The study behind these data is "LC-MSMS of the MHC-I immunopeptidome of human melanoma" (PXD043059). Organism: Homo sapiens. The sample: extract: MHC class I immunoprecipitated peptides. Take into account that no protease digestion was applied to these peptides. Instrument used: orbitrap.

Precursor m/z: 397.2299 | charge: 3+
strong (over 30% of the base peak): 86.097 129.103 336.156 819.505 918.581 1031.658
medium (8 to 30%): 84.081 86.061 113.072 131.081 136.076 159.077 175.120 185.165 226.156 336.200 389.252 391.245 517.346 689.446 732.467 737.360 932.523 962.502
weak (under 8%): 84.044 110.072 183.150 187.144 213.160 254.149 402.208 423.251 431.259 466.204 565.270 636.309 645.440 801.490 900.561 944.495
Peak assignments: y1 175.120, y4 565.270, y5 636.309, y6 737.360, y8 962.502, y8-H2O 944.495, imm. E-H2O 84.044, imm. K-NH3 84.081
Leading candidate: KVPKTAENFR
Match confidence: very likely, 90%
Elemental formula: C53H88N16O15
Calculated monoisotopic mass: 1188.6615 Da
Error: +5.3 ppm
Explained intensity: 11%
Bond coverage: 5 of 9
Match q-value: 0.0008
Protein: Peptidyl-prolyl cis-trans isomerase A (PPIA, P62937)
Location: 28-37
Taxon: Homo sapiens
Residues whose order the peaks leave open: K1-V2, P3-K4, E7-F9
Looks chimeric with: GTIVSSKKITR (3+, m/z 397.25): b2 159.077, y3 389.252, y4 517.346, y5 645.440, y6 732.467, y7 819.505, y9 1031.658